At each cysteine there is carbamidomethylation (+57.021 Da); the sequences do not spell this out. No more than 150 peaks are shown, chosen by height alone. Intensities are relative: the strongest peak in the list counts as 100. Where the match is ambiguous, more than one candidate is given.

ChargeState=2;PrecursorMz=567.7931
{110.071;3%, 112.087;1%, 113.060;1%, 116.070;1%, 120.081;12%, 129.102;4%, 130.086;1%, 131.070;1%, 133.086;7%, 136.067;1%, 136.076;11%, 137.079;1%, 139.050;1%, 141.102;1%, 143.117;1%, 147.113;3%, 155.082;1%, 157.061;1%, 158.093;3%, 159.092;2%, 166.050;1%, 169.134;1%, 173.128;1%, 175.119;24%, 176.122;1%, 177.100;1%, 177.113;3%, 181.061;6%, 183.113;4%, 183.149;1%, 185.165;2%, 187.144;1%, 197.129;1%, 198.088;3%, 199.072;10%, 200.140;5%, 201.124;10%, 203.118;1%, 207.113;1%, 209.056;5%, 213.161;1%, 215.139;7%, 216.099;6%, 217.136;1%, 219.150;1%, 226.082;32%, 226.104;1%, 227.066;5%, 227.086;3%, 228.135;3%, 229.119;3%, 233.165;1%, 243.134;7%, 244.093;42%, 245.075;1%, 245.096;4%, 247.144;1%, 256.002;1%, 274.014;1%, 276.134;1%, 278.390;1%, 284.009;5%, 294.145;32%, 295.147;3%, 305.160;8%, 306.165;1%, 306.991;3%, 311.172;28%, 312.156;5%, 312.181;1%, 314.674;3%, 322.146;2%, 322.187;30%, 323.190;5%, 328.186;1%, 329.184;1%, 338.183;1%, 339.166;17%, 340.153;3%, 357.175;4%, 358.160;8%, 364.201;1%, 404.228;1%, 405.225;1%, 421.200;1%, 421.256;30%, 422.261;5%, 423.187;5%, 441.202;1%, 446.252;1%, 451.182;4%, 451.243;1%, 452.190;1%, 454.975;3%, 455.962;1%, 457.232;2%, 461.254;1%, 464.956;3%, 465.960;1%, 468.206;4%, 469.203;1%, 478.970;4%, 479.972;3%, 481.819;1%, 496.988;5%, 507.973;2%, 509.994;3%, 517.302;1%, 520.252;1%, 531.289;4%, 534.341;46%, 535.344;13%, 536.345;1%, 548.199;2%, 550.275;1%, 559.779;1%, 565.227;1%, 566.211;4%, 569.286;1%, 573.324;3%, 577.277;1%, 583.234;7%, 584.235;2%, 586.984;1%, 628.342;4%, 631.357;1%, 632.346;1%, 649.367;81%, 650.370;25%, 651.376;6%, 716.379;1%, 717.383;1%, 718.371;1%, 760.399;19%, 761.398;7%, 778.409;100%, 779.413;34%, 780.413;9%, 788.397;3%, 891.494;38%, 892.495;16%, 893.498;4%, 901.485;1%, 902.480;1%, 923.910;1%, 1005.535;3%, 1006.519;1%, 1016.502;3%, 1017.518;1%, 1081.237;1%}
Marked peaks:
* 175.119 = y1 +R
* 322.187 = y2 +F
* 421.256 = y3 +V
* 534.341 = y4 +L
* 649.367 = y5 +D
* 778.409 = y6 +Q(deam)
* 891.494 = y7 +I
* 446.252 = y7(2+)
* 1005.535 = y8 +N
* 244.093 = b2 +EN
* 357.175 = b3 +I
* 158.093 = y1-NH3
* 305.160 = y2-NH3
* 404.228 = y3-NH3
* 631.357 = y5-H2O
* 632.346 = y5-NH3
* 760.399 = y6-H2O
* 226.082 = b2-H2O
* 227.066 = b2-NH3
* 339.166 = b3-H2O
* 340.153 = b3-NH3
* 468.206 = b4-H2O
* 583.234 = b5-H2O
* 216.099 = a2
* 329.184 = a3
* 185.165 = internal LV-CO
* 200.140 = internal NI-CO
* 201.124 = internal DL-CO
* 213.161 = internal LV
* 215.139 = internal IQ(deam)-CO
* 219.150 = internal VF-CO
* 228.135 = internal NI
* 229.119 = internal DL
* 243.134 = internal IQ(deam)
* 245.075 = internal Q(deam)D
* 247.144 = internal VF
* 328.186 = internal DLV
* 358.160 = internal IQ(deam)D
* 457.232 = internal Q(deam)DLV
* 112.087 = R-NH3 immonium
* 120.081 = F immonium
* 176.122 = y1 isotope
* 227.086 = b2-H2O isotope
* 245.096 = b2 isotope
* 306.165 = y2-NH3 isotope
* 323.190 = y2 isotope
* 422.261 = y3 isotope
* 535.344 = y4 isotope
* 536.345 = y4 2nd isotope
* 584.235 = b5-H2O isotope
* 650.370 = y5 isotope
* 651.376 = y5 2nd isotope
* 761.398 = y6-H2O isotope
* 779.413 = y6 isotope
* 780.413 = y6 2nd isotope
* 892.495 = y7 isotope
* 893.498 = y7 2nd isotope
Possible peptides:
1. ENIQ(deam)DLVFR [0.99]
Modified residues: deamidation on Q4; Elemental formula: C50H79N13O17; Monoisotopic mass: 1133.5717 Da; Bond coverage: 8 of 8; Observed mass: 1133.572 Da

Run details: Species of origin: Homo sapiens. The enzyme used for digestion was trypsin. The fragmentation method was HCD.